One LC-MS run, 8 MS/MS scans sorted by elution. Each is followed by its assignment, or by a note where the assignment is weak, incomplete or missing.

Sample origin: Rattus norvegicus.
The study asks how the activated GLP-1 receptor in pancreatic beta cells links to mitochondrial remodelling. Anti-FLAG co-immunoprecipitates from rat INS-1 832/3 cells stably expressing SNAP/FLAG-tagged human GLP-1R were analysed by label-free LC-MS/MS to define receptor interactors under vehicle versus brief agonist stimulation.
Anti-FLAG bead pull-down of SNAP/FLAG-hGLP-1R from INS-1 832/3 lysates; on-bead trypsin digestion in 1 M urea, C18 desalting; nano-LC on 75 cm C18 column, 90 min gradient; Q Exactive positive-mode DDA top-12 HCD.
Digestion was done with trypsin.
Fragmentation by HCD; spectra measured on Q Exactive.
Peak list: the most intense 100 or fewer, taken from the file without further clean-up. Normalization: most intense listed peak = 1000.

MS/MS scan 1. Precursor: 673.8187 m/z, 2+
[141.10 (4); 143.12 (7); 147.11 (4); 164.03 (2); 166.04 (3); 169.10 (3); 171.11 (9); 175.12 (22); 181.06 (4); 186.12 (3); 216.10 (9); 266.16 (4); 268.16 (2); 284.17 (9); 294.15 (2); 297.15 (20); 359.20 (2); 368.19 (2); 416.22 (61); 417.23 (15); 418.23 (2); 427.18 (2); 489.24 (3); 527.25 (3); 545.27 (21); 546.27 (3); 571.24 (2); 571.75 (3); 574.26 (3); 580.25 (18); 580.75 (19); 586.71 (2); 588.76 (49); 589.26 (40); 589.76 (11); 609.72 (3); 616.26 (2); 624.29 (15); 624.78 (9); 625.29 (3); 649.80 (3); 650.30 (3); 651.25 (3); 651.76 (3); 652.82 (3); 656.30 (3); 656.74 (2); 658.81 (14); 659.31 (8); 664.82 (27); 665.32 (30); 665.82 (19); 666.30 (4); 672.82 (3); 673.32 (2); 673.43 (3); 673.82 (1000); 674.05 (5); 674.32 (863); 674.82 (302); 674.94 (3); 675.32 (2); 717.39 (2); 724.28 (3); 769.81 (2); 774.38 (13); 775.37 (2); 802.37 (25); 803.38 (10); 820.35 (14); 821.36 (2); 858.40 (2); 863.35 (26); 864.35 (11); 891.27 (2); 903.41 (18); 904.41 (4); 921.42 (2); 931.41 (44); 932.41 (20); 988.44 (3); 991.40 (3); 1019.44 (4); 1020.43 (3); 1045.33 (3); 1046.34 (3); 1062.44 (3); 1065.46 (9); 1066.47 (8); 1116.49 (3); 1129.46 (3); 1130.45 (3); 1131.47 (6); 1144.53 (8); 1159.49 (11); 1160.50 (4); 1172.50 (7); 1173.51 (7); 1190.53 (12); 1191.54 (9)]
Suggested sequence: unidentified

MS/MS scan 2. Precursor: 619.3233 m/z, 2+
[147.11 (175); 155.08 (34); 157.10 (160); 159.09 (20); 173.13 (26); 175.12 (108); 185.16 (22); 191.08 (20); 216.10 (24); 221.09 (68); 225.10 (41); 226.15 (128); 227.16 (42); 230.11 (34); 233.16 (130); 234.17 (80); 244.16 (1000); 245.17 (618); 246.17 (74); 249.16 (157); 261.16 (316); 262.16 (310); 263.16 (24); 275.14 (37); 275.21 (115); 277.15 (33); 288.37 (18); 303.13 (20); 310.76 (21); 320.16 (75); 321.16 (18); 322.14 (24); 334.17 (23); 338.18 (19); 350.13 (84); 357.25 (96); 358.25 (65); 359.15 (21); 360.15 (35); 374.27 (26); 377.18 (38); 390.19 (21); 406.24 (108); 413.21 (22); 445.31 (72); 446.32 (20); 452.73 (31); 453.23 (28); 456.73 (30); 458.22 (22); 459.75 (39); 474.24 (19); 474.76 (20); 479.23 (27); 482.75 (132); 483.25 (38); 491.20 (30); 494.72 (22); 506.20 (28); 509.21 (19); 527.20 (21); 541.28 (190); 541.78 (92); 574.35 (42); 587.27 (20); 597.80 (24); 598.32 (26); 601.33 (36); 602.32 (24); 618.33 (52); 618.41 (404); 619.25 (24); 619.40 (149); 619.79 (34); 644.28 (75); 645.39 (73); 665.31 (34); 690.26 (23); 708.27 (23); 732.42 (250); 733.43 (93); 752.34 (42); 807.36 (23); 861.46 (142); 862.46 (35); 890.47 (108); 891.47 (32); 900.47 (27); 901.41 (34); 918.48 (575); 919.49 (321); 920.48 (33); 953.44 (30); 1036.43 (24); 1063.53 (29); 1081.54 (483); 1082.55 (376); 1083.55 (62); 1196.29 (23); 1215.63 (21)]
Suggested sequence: (carb)-IYGESAEAVKK
Confidence: fair
Ion assignments:
147.11	y1
275.21	y2
374.27	y3
445.31	y4
574.35	y5
645.39	y6
732.42	y7
861.46	y8
918.48	y9
459.75	y9^2+
1081.54	y10
541.28	y10^2+
157.10	b1
320.16	b2
377.18	b3
357.25	y3-NH3
900.47	y9-H2O
1063.53	y10-H2O
221.09	internal-YG
350.13	internal-YGE
359.15	internal-SAEA
446.32	y4 13C
541.78	y10^2+ 13C
733.43	y7 13C
862.46	y8 13C
919.49	y9 13C
1082.55	y10 13C
1083.55	y10 13C2

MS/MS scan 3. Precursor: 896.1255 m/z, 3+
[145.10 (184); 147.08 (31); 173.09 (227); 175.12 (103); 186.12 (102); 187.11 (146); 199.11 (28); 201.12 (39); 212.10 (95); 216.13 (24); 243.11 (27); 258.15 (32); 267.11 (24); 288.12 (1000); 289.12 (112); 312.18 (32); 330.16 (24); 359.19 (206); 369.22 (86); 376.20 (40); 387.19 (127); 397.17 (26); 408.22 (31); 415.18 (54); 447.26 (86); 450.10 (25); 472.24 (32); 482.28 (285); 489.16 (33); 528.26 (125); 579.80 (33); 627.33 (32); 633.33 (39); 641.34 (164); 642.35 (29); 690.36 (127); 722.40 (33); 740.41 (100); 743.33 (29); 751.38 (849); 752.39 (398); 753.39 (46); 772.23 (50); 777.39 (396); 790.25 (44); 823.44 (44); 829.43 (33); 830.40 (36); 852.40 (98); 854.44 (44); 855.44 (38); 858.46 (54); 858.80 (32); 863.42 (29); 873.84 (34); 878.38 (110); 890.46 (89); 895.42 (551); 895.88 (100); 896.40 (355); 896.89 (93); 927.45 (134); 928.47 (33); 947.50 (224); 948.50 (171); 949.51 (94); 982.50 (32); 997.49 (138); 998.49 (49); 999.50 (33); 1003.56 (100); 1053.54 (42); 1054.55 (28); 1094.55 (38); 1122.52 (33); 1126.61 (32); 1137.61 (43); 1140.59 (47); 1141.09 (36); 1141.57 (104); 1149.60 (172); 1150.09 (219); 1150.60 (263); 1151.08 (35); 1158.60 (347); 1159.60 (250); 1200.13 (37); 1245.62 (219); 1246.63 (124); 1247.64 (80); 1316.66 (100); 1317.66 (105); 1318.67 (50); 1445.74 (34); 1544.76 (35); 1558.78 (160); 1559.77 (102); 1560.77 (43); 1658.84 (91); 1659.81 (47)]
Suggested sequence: TADVPTSELLVNQASPNPVPGDGLHR with an M+2 precursor
Confidence: firm
Mods: none
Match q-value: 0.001
Protein's organism: Rattus norvegicus
Order not fixed by the main ion series: T1-A2, P5-V11, N12-Q13, P16-N17, P18-V19, P20-D22, G23-L24
Ion assignments:
175.12	y1
312.18	y2
482.28	y4
751.38	y7
376.20	y7^2+
947.50	y9
1158.60	y11
579.80	y11^2+
1245.62	y12
1316.66	y13
1558.78	y15
1149.60	y22^2+
173.09	b2
288.12	b3
387.19	b4
1126.61	b11
1140.59	y11-H2O
1141.57	y11-NH3
145.10	a2
359.19	a4
199.11	internal-PT
212.10	internal-PN
243.11	internal-NQ
408.22	internal-PNPV
415.18	internal-PTSE
528.26	internal-PTSEL
289.12	b3 13C
752.39	y7 13C
753.39	y7 13C2
948.50	y9 13C
949.51	y9 13C2
1150.09	y22^2+ 13C
1159.60	y11 13C
1246.63	y12 13C
1247.64	y12 13C2
1317.66	y13 13C
1318.67	y13 13C2

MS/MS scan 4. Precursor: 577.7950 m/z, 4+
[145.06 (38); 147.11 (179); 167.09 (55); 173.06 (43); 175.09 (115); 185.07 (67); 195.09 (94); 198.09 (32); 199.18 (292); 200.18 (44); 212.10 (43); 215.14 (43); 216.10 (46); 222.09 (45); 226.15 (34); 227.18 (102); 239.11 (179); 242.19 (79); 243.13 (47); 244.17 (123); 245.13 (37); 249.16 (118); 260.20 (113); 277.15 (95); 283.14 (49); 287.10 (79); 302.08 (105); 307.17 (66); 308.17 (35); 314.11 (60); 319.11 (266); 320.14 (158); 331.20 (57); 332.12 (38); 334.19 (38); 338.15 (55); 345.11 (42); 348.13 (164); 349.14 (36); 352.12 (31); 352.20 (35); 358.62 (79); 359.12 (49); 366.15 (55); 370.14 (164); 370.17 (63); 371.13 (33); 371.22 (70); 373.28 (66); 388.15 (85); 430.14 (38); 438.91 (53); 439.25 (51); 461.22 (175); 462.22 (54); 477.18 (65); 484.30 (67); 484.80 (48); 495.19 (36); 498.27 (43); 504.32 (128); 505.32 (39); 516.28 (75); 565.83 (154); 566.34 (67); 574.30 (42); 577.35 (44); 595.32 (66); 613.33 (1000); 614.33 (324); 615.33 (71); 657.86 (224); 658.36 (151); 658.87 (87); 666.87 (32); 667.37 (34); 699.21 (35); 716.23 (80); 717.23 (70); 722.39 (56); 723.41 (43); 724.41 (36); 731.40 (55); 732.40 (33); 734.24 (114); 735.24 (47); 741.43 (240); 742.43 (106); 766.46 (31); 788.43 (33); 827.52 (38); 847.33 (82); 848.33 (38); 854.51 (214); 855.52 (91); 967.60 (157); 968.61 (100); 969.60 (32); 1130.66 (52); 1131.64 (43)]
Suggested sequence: ASQDVSTTVAWYQQKPGQSPK with an M+2 precursor
Confidence: good
Mods: none
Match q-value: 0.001
Order not fixed by the main ion series: A1-Q14, G17-Q18
Ion assignments:
147.11	y1
244.17	y2
331.20	y3
516.28	y5
613.33	y6
307.17	y6^2+
741.43	y7
371.22	y7^2+
226.15	y2-H2O
498.27	y5-H2O
595.32	y6-H2O
723.41	y7-H2O
283.14	internal-PGQ
370.17	internal-PGQS
614.33	y6 13C
615.33	y6 13C2
724.41	y7-H2O 13C
742.43	y7 13C

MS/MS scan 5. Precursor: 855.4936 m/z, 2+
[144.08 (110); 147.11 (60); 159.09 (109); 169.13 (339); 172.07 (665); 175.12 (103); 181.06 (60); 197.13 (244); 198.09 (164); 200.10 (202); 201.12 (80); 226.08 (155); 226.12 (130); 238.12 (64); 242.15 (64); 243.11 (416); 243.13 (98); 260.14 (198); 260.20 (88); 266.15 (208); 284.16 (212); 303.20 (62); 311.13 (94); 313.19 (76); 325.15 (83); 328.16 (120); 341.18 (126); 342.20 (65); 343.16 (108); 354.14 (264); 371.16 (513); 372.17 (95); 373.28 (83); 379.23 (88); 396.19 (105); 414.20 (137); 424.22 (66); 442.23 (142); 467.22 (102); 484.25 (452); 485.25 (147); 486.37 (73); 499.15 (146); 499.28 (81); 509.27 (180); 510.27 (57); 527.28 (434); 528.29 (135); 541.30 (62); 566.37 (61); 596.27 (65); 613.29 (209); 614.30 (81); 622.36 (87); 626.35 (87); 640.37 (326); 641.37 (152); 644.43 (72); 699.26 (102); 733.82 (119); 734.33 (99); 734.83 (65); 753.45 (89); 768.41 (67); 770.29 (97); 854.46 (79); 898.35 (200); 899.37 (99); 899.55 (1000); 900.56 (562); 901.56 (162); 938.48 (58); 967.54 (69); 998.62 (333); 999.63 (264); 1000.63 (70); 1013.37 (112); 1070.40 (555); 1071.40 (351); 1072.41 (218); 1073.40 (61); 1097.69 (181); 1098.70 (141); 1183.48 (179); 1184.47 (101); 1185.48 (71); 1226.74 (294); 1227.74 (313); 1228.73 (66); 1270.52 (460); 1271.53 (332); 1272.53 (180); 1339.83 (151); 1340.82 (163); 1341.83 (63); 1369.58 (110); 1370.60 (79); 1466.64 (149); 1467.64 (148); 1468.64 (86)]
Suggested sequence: (carb)-QAQIEVVPSASALIIK
Confidence: good
Mods: carbamylation on the N-terminus
Precursor mass error: +0.2 ppm
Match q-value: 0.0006
Order not fixed by the main ion series: P8-A10, S11-A12
Ion assignments:
147.11	y1
260.20	y2
373.28	y3
486.37	y4
644.43	y6
899.55	y9
998.62	y10
1097.69	y11
1226.74	y12
1339.83	y13
172.07	b1
243.11	b2
371.16	b3
484.25	b4
613.29	b5
226.08	b2-NH3
354.14	b3-NH3
467.22	b4-NH3
596.27	b5-NH3
144.08	a1
266.15	internal-VPS-H2O
284.16	internal-VPS
313.19	internal-AQI
342.20	internal-IEV
343.16	internal-PSAS
414.20	internal-PSASA
442.23	internal-AQIE
527.28	internal-PSASAL
372.17	b3 13C
485.25	b4 13C
528.29	internal-PSASAL 13C
614.30	b5 13C
900.56	y9 13C
901.56	y9 13C2
999.63	y10 13C
1000.63	y10 13C2
1098.70	y11 13C
1227.74	y12 13C
1228.73	y12 13C2
1340.82	y13 13C
1341.83	y13 13C2

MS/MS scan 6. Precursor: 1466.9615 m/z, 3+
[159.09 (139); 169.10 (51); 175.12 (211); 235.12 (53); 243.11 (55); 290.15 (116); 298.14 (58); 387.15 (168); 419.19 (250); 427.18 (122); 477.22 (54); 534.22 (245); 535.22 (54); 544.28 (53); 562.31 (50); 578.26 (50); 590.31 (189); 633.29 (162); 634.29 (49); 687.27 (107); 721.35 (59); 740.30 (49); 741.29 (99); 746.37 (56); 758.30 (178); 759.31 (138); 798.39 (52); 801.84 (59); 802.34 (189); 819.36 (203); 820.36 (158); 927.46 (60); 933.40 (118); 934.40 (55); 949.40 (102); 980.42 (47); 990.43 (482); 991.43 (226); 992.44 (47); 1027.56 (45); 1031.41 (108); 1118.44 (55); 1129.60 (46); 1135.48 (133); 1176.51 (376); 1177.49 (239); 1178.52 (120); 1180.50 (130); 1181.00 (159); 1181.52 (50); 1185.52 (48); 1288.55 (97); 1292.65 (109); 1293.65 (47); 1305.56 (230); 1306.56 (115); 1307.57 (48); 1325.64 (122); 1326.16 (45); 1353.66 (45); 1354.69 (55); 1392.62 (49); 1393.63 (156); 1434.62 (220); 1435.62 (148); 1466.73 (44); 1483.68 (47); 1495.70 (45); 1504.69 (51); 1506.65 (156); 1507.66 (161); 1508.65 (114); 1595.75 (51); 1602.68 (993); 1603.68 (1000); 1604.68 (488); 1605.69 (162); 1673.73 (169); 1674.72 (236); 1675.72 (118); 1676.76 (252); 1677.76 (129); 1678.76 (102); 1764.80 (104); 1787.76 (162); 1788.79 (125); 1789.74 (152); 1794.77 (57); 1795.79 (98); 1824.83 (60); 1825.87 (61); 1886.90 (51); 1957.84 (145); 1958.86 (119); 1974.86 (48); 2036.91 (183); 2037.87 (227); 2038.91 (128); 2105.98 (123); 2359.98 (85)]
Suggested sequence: NQPHIDDEWSGLN(deam)GLSSADPSSDWNAPAEEWGNWVDEDR with an M+2 precursor
Confidence: fair
Alternatives: NQPHIDDEWSGLNGLSSADPSSDWNAPAEEWGNWVDEDR with an M+3 precursor [speculative]
Either deamidation, or the instrument picked a heavier isotope.
Protein's organism: Rattus norvegicus
Ion assignments for the first candidate:
175.12	y1
290.15	y2
419.19	y3
534.22	y4
633.29	y5
819.36	y6
933.40	y7
990.43	y8
1176.51	y9
1305.56	y10
1602.68	y13
801.84	y13^2+
1673.73	y14
1787.76	y15
2359.98	y20
1180.50	y20^2+
243.11	b2
477.22	b4
590.31	b5
949.40	b8
1135.48	b9
1392.62	b12
1507.66	b13
1764.80	b16
2037.87	b19
1789.74	b33^2+
802.34	b7-H2O
1118.44	b9-NH3
562.31	a5
169.10	internal-AP
235.12	internal-PH
298.14	internal-PAE
387.15	internal-DPSS
427.18	internal-PAEE
578.26	internal-PHIDD
687.27	internal-PSSDWN
159.09	imm. W
535.22	y4 13C
634.29	y5 13C
820.36	y6 13C
934.40	y7 13C
991.43	y8 13C
992.44	y8 13C2
1181.00	y20^2+ 13C
1306.56	y10 13C
1393.63	b12 13C
1508.65	b13 13C
1603.68	y13 13C
1604.68	y13 13C2
1605.69	y13 13C3

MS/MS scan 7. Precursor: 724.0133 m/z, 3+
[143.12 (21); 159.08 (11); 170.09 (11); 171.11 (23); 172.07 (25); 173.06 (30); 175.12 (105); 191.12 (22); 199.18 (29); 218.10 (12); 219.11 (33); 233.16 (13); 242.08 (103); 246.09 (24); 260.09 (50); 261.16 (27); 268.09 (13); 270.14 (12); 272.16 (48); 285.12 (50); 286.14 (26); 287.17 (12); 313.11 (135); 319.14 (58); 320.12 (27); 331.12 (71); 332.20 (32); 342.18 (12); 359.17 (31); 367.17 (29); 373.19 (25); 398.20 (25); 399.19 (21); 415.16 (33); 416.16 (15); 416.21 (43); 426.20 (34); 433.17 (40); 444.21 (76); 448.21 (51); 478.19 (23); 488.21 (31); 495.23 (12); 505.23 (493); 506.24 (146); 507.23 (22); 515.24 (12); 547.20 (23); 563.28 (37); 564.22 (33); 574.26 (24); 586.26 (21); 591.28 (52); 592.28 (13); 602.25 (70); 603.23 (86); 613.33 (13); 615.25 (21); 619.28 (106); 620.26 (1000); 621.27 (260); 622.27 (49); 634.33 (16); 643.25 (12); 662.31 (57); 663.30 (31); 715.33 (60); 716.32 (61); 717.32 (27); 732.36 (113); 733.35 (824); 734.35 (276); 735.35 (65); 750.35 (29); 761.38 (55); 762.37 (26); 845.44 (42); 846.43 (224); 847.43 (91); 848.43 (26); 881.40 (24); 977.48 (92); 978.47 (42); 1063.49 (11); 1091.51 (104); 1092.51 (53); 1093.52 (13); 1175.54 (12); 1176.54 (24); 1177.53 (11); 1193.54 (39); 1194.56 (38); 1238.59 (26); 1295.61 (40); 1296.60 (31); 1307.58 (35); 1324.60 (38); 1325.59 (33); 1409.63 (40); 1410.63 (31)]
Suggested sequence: GDSALFAVNGFNMLIN(deam)GGSER
Confidence: firm
Mods: deamidation on N16
Precursor mass error: +0.9 ppm
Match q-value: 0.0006
Protein's organism: Rattus norvegicus
Order not fixed by the main ion series: G1-D2, N9-G10, G18-E20
Ion assignments:
175.12	y1
448.21	y4
505.23	y5
620.26	y6
733.35	y7
367.17	y7^2+
846.43	y8
977.48	y9
1091.51	y10
1238.59	y11
173.06	b2
260.09	b3
331.12	b4
444.21	b5
591.28	b6
662.31	b7
761.38	b8
1324.60	b13
373.19	y3-H2O
488.21	y5-NH3
602.25	y6-H2O
715.33	y7-H2O
716.32	y7-NH3
242.08	b3-H2O
313.11	b4-H2O
426.20	b5-H2O
1175.54	b12-H2O
1176.54	b12-NH3
1307.58	b13-NH3
416.21	a5
563.28	a6
1296.60	a13
143.12	internal-AV-CO
159.08	internal-SA
171.11	internal-AV
172.07	internal-NG
191.12	internal-FA-CO
218.10	internal-NM-CO
219.11	internal-FA
233.16	internal-LF-CO
246.09	internal-NM
261.16	internal-LF
272.16	internal-SAL
286.14	internal-IN(deam)G
319.14	internal-NGF
332.20	internal-ALF
359.17	internal-NML
506.24	internal-FNML
592.28	b6 13C
621.27	y6 13C
622.27	y6 13C2
734.35	y7 13C
735.35	y7 13C2
847.43	y8 13C
848.43	y8 13C2
1092.51	y10 13C
1093.52	y10 13C2
1177.53	b12-NH3 13C
1325.59	b13 13C

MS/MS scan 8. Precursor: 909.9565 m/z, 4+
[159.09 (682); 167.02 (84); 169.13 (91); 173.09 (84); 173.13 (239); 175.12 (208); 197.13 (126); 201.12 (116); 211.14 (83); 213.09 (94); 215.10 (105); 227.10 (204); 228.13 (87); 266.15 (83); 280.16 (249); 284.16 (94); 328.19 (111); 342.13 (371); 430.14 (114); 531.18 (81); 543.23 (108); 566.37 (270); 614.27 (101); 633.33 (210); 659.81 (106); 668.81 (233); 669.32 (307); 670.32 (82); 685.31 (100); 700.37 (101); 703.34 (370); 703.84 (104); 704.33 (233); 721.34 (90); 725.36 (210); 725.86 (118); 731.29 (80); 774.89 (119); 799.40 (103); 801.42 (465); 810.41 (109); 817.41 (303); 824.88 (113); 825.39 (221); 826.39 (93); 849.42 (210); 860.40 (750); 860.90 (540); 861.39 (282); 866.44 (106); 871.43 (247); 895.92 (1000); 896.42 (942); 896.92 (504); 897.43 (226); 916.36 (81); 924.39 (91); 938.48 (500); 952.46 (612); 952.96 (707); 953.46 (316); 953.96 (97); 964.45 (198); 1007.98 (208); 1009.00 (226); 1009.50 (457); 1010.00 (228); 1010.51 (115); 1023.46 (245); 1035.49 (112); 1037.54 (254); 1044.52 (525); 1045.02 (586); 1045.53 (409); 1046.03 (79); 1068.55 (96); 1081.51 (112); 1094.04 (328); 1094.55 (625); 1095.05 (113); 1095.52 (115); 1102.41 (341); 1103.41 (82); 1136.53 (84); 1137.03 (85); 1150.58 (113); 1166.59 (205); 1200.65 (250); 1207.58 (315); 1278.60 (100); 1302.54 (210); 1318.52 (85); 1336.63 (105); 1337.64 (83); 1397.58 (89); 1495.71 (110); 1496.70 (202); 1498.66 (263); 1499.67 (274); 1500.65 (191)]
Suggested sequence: GWTAEGHQGGLLELVALLAAQDMVEAVREEEASR with an M+1 precursor
Confidence: good
Mods: none
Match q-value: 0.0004
Protein's organism: Rattus norvegicus
Order not fixed by the main ion series: G1-G9, G10-L12, Q21-D22, M23-S33
Ion assignments:
175.12	y1
703.34	y12^2+
824.88	y14^2+
860.40	y15^2+
895.92	y16^2+
952.46	y17^2+
1009.00	y18^2+
1044.52	y19^2+
1094.04	y20^2+
1150.58	y21^2+
924.39	b9
1207.58	b12
1336.63	b13
668.81	b13^2+
725.36	b14^2+
774.89	b15^2+
810.41	b16^2+
659.81	b13-H2O^2+
801.42	b16-H2O^2+
228.13	internal-GGL
159.09	imm. W
669.32	b13^2+ 13C
703.84	y12^2+ 13C
860.90	y15^2+ 13C
861.39	y15^2+ 13C2
896.42	y16^2+ 13C
896.92	y16^2+ 13C2
952.96	y17^2+ 13C
953.46	y17^2+ 13C2
953.96	y17^2+ 13C3
1009.50	y18^2+ 13C
1010.00	y18^2+ 13C2
1010.51	y18^2+ 13C3
1045.02	y19^2+ 13C
1045.53	y19^2+ 13C2
1046.03	y19^2+ 13C3
1094.55	y20^2+ 13C
1095.05	y20^2+ 13C2
1337.64	b13 13C